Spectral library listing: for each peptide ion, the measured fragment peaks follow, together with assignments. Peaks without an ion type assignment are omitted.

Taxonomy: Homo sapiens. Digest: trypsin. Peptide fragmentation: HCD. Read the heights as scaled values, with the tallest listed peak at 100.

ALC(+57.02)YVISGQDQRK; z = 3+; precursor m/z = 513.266
(129.103 | 7)(y(1)-H2O) (130.086 | 4)(y(1)-NH3) (133.043 | 47)(immonium C(cam)) (136.076 | 31)(immonium Y) (145.061 | 11)(internal SG)
(147.113 | 5)(y(1)) (157.134 | 100)(a(2)) (183.113 | 4)(internal IS-H2O) (185.129 | 24)(b(2)) (185.165 | 21)(internal VI-CO)
(201.124 | 10)(internal IS) (213.160 | 21)(internal VI) (235.144 | 26)(internal YV-CO) (246.128 | 9)(internal LC(+57.02)-CO) (263.139 | 20)(internal YV)
(274.123 | 8)(internal LC(+57.02)) (282.182 | 6)(internal VIS-H2O) (296.107 | 66)(internal C(+57.02)Y-CO) (300.192 | 10)(internal VIS) (324.102 | 49)(internal C(+57.02)Y)
(345.159 | 13)(b(3)) (423.170 | 45)(internal C(+57.02)YV) (431.273 | 30)(y(3)) (536.255 | 4)(internal LC(+57.02)YV) (546.301 | 8)(y(4))
(674.361 | 5)(y(5)) (731.380 | 27)(y(6)) (801.389 | 9)(y(7)-NH3) (818.413 | 81)(y(7)) (931.497 | 54)(y(8))
(1030.567 | 22)(y(9))
Match confidence: 99%

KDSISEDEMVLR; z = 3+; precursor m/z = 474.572
(175.119 | 58)(y(1)) (185.165 | 7)(internal VL-CO) (199.073 | 7)(internal SE-H2O) (201.122 | 6)(internal SI) (213.158 | 6)(internal VL)
(217.083 | 11)(internal SE) (226.120 | 7)(b(2)-H2O) (227.067 | 5)(internal ED-H2O) (244.130 | 22)(b(2)) (245.077 | 11)(internal ED)
(271.176 | 11)(y(2)-NH3) (288.205 | 64)(y(2)) (387.272 | 75)(y(3)) (444.243 | 8)(b(4)) (518.312 | 100)(y(4))
(629.346 | 7)(y(5)-H2O) (647.353 | 14)(y(5)) (762.373 | 7)(y(6))
Match confidence: 99%

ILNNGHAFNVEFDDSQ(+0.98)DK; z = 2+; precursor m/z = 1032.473
(147.113 | 51)(y(1)) (199.180 | 34)(a(2)) (227.175 | 14)(b(2)) (249.123 | 13)(internal EF-CO) (262.140 | 77)(y(2))
(277.116 | 12)(internal EF) (325.150 | 49)(internal NVE-H2O) (343.160 | 29)(internal NVE) (373.172 | 22)(y(3)-H2O) (423.172 | 22)(internal NNGH)
(478.215 | 100)(y(4)) (593.240 | 72)(y(5)) (649.339 | 74)(b(6)) (708.269 | 49)(y(6)) (720.380 | 64)(b(7))
(805.341 | 20)(y(14) 2+) (855.332 | 71)(y(7)) (867.451 | 44)(b(8)) (910.866 | 13)(y(16)-NH3 2+) (919.388 | 22)(y(16) 2+)
(966.374 | 12)(y(8)-H2O) (975.924 | 21)(y(17) 2+) (984.370 | 58)(y(8)) (1023.477 | 39)(precursor-H2O 2+) (1023.962 | 91)(precursor-NH3 2+)
(1080.560 | 45)(b(10)) (1083.445 | 31)(y(9)) (1197.490 | 59)(y(10)) (1209.604 | 40)(b(11)) (1344.565 | 95)(y(11))
(1415.594 | 84)(y(12)) (1552.655 | 31)(y(13)) (1553.657 | 35)(y(13) isotope) (1586.728 | 26)(b(14)) (1609.666 | 25)(y(14))
(1610.683 | 29)(y(14) isotope)
Match confidence: 99%